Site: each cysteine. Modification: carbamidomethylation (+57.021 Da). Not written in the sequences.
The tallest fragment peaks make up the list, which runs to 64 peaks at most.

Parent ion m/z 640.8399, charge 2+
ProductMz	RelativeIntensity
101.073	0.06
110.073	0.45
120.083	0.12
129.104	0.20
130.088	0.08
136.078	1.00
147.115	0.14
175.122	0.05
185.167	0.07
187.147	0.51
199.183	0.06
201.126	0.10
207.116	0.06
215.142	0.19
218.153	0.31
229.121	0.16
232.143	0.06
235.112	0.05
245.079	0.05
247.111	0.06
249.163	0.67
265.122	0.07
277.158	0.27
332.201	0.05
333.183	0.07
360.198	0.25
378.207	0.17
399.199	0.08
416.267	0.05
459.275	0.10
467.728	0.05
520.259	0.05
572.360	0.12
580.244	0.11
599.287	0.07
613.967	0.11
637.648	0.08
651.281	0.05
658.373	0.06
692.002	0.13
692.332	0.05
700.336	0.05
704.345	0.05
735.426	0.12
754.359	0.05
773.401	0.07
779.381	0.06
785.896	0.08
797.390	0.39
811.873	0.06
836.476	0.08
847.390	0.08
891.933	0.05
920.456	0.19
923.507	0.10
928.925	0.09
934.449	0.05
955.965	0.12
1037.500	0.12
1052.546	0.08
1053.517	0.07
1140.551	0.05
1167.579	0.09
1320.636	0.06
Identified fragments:
136.08,Imm-Y
229.12,b2
735.43,y6
572.36,y5
923.51,y8
459.28,y4
201.13,a2
1167.58,y10
836.48,y7
1052.55,y9
101.07,Imm-Q
232.14,y2
175.12,y1
Hits:
1. IDESTYLVQGR | firm, 99%
Modifications: none
Chemical formula: C55H89N15O20
Precursor mass error: +19.1 ppm
Share of listed intensity explained: 25%
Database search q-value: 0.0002
Precursor neutral mass: 1279.665 Da
Likely co-fragmented peptide: LYTIYAGPDHIEGTVHPTHEDAK/4 at m/z 641.83, with y1 147.12, y2 218.15, b2 277.16, y3 333.18, b3 378.21, y5 599.29, y6 700.34, y7 797.39, y8 934.45, y12 1320.64

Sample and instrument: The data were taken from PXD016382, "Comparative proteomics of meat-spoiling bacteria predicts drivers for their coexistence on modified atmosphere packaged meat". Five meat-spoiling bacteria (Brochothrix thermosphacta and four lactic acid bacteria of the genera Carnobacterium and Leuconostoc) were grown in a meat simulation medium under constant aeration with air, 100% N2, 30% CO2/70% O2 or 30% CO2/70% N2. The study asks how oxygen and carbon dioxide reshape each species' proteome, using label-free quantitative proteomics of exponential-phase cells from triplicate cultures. The sample: material: bacterial cells; medium: meat simulation medium; time: exponential growth phase. The proteins underwent trypsin digestion. Instrument and fragmentation method: Q Exactive HF-X, HCD.